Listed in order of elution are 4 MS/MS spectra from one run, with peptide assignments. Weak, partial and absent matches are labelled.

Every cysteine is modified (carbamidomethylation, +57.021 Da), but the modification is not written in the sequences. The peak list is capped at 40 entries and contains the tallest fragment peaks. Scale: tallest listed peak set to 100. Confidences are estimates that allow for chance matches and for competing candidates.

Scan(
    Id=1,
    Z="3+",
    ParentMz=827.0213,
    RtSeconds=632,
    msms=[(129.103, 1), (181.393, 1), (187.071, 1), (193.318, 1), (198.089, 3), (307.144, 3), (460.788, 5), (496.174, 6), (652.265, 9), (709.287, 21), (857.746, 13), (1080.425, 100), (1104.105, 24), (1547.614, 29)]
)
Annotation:
129.10 → y1-H2O
187.07 → int. GE
198.09 → b3-H2O
307.14 → y2
652.27 → y5
709.29 → y6
1080.43 → y10
Match: ASGEEGADSKPAEAVGGQEGSEECK, weak, 60%

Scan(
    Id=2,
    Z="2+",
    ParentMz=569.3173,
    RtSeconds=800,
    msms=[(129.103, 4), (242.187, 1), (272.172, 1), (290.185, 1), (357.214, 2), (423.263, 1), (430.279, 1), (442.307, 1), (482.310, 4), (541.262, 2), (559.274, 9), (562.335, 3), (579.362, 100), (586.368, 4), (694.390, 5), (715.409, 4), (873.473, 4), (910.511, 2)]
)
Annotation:
242.19 → int. LK
272.17 → y2
290.19 → y5^2
357.21 → int. DLK
482.31 → y4
541.26 → b5-H2O
559.27 → b5
562.34 → y5-NH3
579.36 → y5
694.39 → y6
Match: SDLKDPPIPR, strong, 90%
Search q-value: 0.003

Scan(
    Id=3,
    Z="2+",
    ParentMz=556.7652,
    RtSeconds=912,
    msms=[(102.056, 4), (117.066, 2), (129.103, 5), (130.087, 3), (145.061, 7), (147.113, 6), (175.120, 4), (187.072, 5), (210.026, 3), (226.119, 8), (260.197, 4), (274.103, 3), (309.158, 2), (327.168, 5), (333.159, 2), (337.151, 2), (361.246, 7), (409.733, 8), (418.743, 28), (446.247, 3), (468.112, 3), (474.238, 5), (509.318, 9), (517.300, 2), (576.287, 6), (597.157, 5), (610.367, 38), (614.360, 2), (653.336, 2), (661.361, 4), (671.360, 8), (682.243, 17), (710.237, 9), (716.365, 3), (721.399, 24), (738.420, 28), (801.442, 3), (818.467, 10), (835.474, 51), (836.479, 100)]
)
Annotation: no assignments
Match: no confident match

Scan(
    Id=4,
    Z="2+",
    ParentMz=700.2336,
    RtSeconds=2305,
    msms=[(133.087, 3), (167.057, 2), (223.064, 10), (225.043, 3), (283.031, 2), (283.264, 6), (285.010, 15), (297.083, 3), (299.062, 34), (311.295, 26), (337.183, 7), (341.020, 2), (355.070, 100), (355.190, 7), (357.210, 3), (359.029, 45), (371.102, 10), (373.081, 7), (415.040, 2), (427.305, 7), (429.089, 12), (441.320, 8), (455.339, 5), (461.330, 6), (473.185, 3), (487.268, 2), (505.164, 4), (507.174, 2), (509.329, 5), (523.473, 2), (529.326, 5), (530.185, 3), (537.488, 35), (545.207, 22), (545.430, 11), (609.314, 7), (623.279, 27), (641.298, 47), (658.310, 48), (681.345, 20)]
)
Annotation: no assignments
Match: unassigned

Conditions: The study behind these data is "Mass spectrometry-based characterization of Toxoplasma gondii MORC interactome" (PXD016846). Species listed for the study: Toxoplasma gondii RH and Toxoplasma gondii PRU. Sample details: genotype: HA-Flag-tagged MORC, ku80 knockout; material: parasite cell extract, affinity purified eluate gel band; treatment: anti-FLAG pull-down of MORC. Digestion of the proteins employed trypsin.